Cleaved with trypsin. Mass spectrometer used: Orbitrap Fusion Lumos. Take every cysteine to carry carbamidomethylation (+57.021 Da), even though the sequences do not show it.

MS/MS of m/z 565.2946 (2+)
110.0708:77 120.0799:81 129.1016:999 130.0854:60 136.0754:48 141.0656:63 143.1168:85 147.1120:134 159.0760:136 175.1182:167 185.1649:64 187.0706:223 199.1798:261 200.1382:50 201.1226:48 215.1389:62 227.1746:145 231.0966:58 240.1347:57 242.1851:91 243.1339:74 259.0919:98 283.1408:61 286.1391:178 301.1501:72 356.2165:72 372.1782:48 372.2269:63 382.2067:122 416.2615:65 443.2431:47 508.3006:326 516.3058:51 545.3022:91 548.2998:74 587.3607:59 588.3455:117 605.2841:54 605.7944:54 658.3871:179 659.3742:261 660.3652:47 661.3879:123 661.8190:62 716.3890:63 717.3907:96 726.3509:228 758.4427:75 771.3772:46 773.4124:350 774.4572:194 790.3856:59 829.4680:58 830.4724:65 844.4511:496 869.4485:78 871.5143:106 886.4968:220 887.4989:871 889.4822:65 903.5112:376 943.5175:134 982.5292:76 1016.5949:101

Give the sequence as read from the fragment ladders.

Charge 2+ and m/z 565.2946 put the neutral mass of the precursor at 1128.575 Da.

Take water plus a proton (19.018) as the start and read the y series from the C-terminus:
y1 175.1182: +156.1004 = R
y3 416.2615: +241.1433 = possibly L/I + Q (order not shown)
y4 545.3022: +129.0407 = E
y5 658.3871: +113.0849 = L/I
y6 773.4124: +115.0253 = D
y7 844.4511: +71.0387 = A
y8 943.5175: +99.0664 = V
From the end of the y ladder to the whole peptide (MH+): 186.06 = possibly W, or A + D, or E + G (order not shown)

b-ion series, N-terminus onward, starting at 1.007 (a proton):
b? 187.0706: +186.0633 = possibly W, or A + D, or E + G (order not shown)
b? 286.1391: +99.0685 = V

The steps fix <gap 186.0633>VADLE<gap 241.1433>R, where a mass stands for residues that they leave open. Mass does not tell L from I, so L stands for either.

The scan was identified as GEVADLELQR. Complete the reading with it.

GE accounts for the 186.0633 gap (calc. 186.064).
LQ accounts for the 241.1433 gap (calc. 241.143).
Peptide mass: 1128.578 Da (calculated).

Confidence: 99%
Fragment assignments: 159.0760 = a2; 175.1182 = y1; 187.0706 = b2; 286.1391 = b3; 356.2165 = int LEL; 416.2615 = y3; 545.3022 = y4; 658.3871 = y5; 773.4124 = y6; 844.4511 = y7; 943.5175 = y8